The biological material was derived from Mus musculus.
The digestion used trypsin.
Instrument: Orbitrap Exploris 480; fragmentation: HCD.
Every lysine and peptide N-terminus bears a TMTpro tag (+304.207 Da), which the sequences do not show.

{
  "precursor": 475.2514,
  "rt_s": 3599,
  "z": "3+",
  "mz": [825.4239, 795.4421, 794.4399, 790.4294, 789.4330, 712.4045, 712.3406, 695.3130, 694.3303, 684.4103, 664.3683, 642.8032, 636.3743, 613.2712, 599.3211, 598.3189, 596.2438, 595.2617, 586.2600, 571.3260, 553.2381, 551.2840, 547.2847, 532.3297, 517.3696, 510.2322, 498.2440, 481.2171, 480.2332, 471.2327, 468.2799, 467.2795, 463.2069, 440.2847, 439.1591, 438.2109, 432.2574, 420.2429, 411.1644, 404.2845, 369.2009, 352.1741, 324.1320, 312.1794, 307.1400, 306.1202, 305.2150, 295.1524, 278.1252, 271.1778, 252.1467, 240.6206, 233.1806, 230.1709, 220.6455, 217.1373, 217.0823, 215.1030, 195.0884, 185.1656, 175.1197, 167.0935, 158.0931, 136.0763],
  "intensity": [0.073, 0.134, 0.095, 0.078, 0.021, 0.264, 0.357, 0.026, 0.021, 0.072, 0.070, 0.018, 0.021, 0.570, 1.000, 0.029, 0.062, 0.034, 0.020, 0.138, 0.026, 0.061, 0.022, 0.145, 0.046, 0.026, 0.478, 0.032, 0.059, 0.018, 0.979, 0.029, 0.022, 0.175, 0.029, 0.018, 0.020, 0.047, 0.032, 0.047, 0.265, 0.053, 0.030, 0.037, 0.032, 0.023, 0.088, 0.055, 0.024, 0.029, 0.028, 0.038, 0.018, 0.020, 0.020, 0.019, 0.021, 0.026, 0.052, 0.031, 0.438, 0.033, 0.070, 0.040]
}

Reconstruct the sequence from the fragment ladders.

Given a precursor m/z of 475.2514 and a charge of 3+, the neutral mass equals 1422.732 Da.

Start at 19.018 (water plus a proton) and follow the y series from the C-terminus:
y1 175.1197: +156.1019 = R
y2 312.1794: +137.0597 = H
y3 369.2009: +57.0215 = G
y4 498.2440: +129.0431 = E
y5 613.2712: +115.0272 = D
y6 712.3406: +99.0694 = V
y7 825.4239: +113.0833 = L/I
Last y ion to MH+: 598.32 = a gap that may be F + M(+15.99), or M + Y, after taking off the terminal +304.21 (this step gives no order)

b ladder from the N-terminus, baseline proton = 1.007:
b1 468.2799: +467.2726 = Y with the terminal +304.21
b2 599.3211: +131.0412 = M
b3 712.4045: +113.0834 = L/I

YMIVDEGHR, calculated mass 1422.725 Da, is the peptide that was matched. The steps do not tell L from I, so the letters chosen there are not shown by the ladders.

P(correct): 99%
Annotation: 136.0763 [imm Y], 158.0931 [y1-17], 167.0935 [GH-28 internal], 175.1197 [y1], 195.0884 [GH internal], 215.1030 [VD internal], 240.6206 [y4-18^2], 295.1524 [y2-17], 305.2150 [intact tag], 306.1202 [EGH-18 internal], 307.1400 [y5^2], 312.1794 [y2], 324.1320 [EGH internal], 352.1741 [y3-17], 369.2009 [y3], 439.1591 [DEGH internal], 440.2847 [a1], 468.2799 [b1], 480.2332 [y4-18], 481.2171 [y4-17], 498.2440 [y4], 571.3260 [a2], 595.2617 [y5-18], 596.2438 [y5-17], 599.3211 [b2], 613.2712 [y5], 684.4103 [a3], 694.3303 [y6-18], 695.3130 [y6-17], 712.3406 [y6], 712.4045 [b3], 825.4239 [y7]